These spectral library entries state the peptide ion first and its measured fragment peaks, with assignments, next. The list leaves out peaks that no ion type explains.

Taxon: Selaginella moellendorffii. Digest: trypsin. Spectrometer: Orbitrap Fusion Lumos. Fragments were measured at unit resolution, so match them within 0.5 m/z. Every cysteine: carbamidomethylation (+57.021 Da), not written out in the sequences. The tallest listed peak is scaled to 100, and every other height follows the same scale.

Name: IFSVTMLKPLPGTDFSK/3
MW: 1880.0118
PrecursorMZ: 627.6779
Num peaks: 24
261.1 4 b2
376.4 7 y7(2+)
429.4 2 b4-H2O
481.5 7 y9(2+)
535.2 35 y15-H2O(3+)
545.6 3 y10(2+)
602.0 4 y11(2+)
654.5 2 y6
667.7 9 y12(2+)
718.3 24 y13(2+)
751.5 10 y7
752.6 4 y7+i
767.8 7 y14(2+)
774.6 4 b7-H2O
775.6 2 b7-H2O+i
792.6 3 b7
793.7 2 b7+i
811.3 100 y15(2+)
884.9 13 y16(2+)
920.7 4 b8
961.7 7 y9
962.7 3 y9+i
1130.9 3 b10
1132.0 2 b10+i
Match confidence: confident, 99%

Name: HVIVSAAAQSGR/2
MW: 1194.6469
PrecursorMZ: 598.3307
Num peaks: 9
237.2 12 b2
449.4 12 b4
536.4 14 b5
589.8 89 p-H2O(2+)
678.5 10 b7
747.6 20 y8
846.6 34 y9
959.7 100 y10
960.7 57 y10+i
Match confidence: confident, 99%

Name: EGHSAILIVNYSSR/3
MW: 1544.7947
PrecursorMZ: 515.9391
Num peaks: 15
349.3 44 y3
402.5 14 b8-H2O(2+)
420.1 13 y7(2+)
452.1 24 b9-H2O(2+)
460.9 100 b9(2+)
476.7 23 y8(2+)
599.5 47 b11(2+)
626.4 95 y5
627.6 30 y5+i
708.5 74 b7
725.6 32 y6
821.7 66 b8
822.8 22 b8+i
838.5 14 y7
920.7 14 b9
Match confidence: confident, 99%

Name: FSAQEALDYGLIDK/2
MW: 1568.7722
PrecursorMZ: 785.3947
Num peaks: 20
375.4 14 y3
488.4 20 y4
545.4 37 y5 or b5-H2O
634.4 17 b6
668.6 30 y12(2+)
708.6 50 y6
776.6 59 p-H2O(2+)
823.6 82 y7
824.6 24 y7+i
936.7 80 y8
937.7 29 y8+i
1007.7 100 y9
1008.7 24 y9+i
1025.7 22 b9
1082.5 19 b10
1136.8 86 y10
1137.8 25 y10+i
1265.0 14 y11
1308.9 16 b12
1335.9 16 y12
Match confidence: confident, 99%

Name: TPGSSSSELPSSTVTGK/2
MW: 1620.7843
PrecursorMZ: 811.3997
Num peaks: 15
305.3 11 y3
733.4 22 b8
776.6 100 y8
777.6 50 y8+i
828.5 23 b9-H2O
846.6 37 b9
847.6 11 b9+i
889.9 31 y9
890.7 16 y9+i
1000.8 12 y10-H2O
1018.8 11 y10
1193.0 10 y12
1279.9 25 y13
1281.0 13 y13+i
1367.0 16 y14
Match confidence: confident, 99%

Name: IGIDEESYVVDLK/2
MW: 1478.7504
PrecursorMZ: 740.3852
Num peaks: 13
474.5 17 y4
573.5 24 y5
655.6 29 y11(2+)
719.6 22 y6-NH3
731.3 100 p-H2O(2+)
823.7 46 y7
824.6 31 y7+i
889.7 15 b8-H2O
952.8 47 y8
1081.8 31 y9
1105.9 22 b10
1196.8 33 y10
1220.8 26 b11
Match confidence: confident, 99%